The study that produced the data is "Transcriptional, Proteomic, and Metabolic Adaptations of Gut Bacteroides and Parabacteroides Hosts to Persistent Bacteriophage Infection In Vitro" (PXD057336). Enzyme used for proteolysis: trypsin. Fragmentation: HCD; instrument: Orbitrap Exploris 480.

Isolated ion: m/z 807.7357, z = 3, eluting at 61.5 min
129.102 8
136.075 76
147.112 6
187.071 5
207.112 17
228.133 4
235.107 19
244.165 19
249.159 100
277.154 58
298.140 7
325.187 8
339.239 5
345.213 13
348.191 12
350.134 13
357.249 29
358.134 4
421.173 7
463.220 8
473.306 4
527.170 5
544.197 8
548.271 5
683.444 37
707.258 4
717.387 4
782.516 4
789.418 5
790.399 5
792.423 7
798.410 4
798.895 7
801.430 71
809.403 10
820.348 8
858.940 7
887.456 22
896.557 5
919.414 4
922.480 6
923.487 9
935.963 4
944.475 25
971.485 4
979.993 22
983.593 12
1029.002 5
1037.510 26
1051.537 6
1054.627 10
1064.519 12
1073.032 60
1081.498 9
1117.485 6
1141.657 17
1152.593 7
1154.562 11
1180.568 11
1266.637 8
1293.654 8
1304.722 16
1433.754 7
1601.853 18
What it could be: {"IYADANGDPAEYSASNVPLKTPK": 0.99}
Precursor mass error: -0.3 ppm
Backbone bonds with an ion: 20 of 22
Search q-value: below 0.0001
Neutral mass: 2420.185 Da
Order not shown by the fragments: P9-A10, P18-L19
Peak identities:
a2 249.16
Y immonium 136.08
y15^2 801.43
y21^2 1073.03
b2 277.15
y6 683.44
y20^2 1037.51
y18^2 944.48
y17^2 887.46
y19^2 979.99
y2 244.17
int(YA) 235.11
y15 1601.85
y11 1141.66
int(YA-28) 207.11
y12 1304.72
int(YAD) 350.13
y3 345.21
b3 348.19
y21-17^2 1064.52
y9 983.59
y22^2 1154.56
y10 1054.63
b4 463.22
b8 820.35
y1-18 129.10
int(PAE) 298.14
y16^2 858.94
int(YADA) 421.17
y15-18^2 792.42
y13 1433.75
y1 147.11
b11 1117.49
int(PLK) 339.24
int(AD) 187.07
y20-17^2 1029.00
y8 896.56
y18-17^2 935.96
y7 782.52
y19-17^2 971.49
y4 473.31
y13^2 717.39
int(DANG) 358.13